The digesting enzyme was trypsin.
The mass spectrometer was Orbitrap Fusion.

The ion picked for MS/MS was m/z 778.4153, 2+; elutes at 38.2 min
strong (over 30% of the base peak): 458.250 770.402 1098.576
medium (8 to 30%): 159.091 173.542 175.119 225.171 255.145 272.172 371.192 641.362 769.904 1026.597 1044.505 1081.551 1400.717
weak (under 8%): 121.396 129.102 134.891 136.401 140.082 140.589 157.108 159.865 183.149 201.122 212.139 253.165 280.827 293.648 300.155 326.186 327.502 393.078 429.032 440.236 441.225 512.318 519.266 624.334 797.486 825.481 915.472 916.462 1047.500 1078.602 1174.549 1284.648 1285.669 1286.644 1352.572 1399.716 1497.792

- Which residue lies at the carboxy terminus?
  Arginine (R)

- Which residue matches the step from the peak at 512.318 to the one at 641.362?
  Between the peaks lies a gap of 129.044, matching glutamate (E), for which the residue mass is 129.043.

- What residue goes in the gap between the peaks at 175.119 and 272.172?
  A difference of 97.053 is observed; it matches proline (P), residue mass 97.053.

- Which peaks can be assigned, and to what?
  175.119 is y1+, 272.172 is y2+, 458.250 is y3+, 915.472 is y8+, 1044.505 is y9+, 1286.644 is y11+, 1399.716 is y12+, 512.318 is b4+, 641.362 is b5+, 825.481 is b7+, 1098.576 is b10+, 1284.648 is b11+, 157.108 is y1-H2O+, 255.145 is y2-NH3+, 440.236 is y3-H2O+, 441.225 is y3-NH3+, 253.165 is b2-NH3+, 624.334 is b5-NH3+, 1081.551 is b10-NH3+, 797.486 is a7+, 769.904 is parent-NH3++, 201.122 is internal-LS, 159.091 is immonium W, 770.402 is parent-NH3++ 13C

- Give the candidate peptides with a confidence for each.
  #1 RLLEEALSADWPR - 99%

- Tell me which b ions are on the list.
  b4, b5, b7, b10 and b11.

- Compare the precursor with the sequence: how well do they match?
  With a calculated m/z of 778.4150, the error comes to +0.4 ppm.